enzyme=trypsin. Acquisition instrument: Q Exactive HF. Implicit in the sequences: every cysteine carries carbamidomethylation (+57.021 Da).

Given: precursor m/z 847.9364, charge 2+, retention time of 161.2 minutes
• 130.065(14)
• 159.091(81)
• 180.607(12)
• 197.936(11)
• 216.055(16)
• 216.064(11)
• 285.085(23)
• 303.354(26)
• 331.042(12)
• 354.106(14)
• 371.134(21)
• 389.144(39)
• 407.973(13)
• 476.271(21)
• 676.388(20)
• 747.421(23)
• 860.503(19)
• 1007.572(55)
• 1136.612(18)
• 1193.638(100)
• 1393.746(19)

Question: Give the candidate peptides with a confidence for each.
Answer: WDSLGEFLATVESLK
Estimated probability: 99%

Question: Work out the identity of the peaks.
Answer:
- immonium W, 159.09
- b3-H2O, 371.13
- b3, 389.14
- y4, 476.27
- y6, 676.39
- y7, 747.42
- y8, 860.50
- y9, 1007.57
- y10, 1136.61
- y11, 1193.64
- y13, 1393.75

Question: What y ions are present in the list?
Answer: y4, y6, y7, y8, y9, y10, y11 and y13.

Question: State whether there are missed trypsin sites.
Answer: Count: 0.

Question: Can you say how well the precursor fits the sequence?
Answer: From the calculated m/z, 847.9354, an error of +1.1 ppm follows.